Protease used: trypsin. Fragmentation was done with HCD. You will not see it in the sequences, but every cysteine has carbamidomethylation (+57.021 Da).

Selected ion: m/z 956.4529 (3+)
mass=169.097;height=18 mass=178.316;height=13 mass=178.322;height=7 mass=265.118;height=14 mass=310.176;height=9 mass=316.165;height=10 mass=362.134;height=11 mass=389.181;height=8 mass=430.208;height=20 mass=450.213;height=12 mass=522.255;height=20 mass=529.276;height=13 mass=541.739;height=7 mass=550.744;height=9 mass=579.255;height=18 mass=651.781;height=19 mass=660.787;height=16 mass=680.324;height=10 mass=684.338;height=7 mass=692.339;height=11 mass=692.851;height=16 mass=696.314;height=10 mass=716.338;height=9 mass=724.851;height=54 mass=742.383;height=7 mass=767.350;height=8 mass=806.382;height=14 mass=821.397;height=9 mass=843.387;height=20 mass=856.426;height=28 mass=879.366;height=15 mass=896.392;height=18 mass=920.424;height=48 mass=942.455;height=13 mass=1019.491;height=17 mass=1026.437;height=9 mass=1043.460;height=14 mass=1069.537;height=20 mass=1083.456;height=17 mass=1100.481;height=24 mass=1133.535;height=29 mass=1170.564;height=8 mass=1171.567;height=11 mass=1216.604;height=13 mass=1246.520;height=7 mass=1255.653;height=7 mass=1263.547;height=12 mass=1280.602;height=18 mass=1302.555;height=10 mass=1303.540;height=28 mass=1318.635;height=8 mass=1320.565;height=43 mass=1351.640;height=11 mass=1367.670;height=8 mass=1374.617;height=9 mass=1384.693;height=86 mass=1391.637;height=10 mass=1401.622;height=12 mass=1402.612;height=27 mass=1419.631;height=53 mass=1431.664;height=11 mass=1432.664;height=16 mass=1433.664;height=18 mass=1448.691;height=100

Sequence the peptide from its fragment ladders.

Precursor m/z 956.4529 at 3+ works out to 2866.337 Da neutral mass.

From the C-terminus, the y series, with water plus one proton (19.018) as its origin:
y? 450.213: +431.195 = an unread stretch
y? 579.255: +129.042 = E
y? 692.339: +113.084 = L/I
y? 806.382: +114.043 = N
y? 920.424: +114.042 = N
y? 1019.491: +99.067 = V
y? 1133.535: +114.044 = N
y? 1280.602: +147.067 = F
y? 1351.640: +71.038 = A
y? 1448.691: +97.051 = P
Remainder from the last y ion to MH+: 1418.65 = an unread stretch

Stepping through the b ions from the N-terminus, beginning from a proton (1.007):
b? 696.314: +695.307 = an unread stretch
b? 767.350: +71.036 = A
b? 896.392: +129.042 = E
b? 1043.460: +147.068 = F
b? 1100.481: +57.021 = G
b? 1263.547: +163.066 = Y
b? 1320.565: +57.018 = G
b? 1419.631: +99.066 = V

Result: <695.307>AEFGYGVPAFNVNNLE<431.195>, incomplete where a mass is shown. Leu and Ile weigh the same, so both are written L.

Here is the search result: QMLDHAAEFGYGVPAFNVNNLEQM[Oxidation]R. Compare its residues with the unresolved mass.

Gap 695.307 -> QMLDHA (695.306)
Gap 431.195 -> QM[Oxidation]R (431.195)
The whole peptide comes to 2866.317 Da, against 2866.337 measured.

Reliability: 0.90
Assignments:
1448.691,y12
1384.693,y12-CH4SO
724.851,y12++
1419.631,b13
920.424,y7
1320.565,b12
1133.535,y9
856.426,y7-CH4SO
1303.540,b12-NH3
1402.612,b13-NH3
1100.481,b10
1069.537,y9-CH4SO
430.208,PAFN internal
651.781,b12-H2O++
169.097,PA internal
1433.664,y12-NH3 13C2
896.392,b8
1280.602,y10
579.255,y4
1019.491,y8
1083.456,b10-NH3
1432.664,y12-NH3 13C
692.851,y12-CH4SO++
660.787,b12++
879.366,b8-NH3
1043.460,b9
806.382,y6
1216.604,y10-CH4SO
529.276,PAFNV internal
1263.547,b11
1401.622,b13-H2O
450.213,y3
692.339,y5
1351.640,y11
1431.664,y12-NH3
316.165,PAF internal
696.314,b6
1391.637,a13
1302.555,b12-H2O
716.338,y12-NH3++
1026.437,b9-NH3
550.744,b10++
767.350,b7
541.739,b10-H2O++
742.383,y6-CH4SO
1246.520,b11-NH3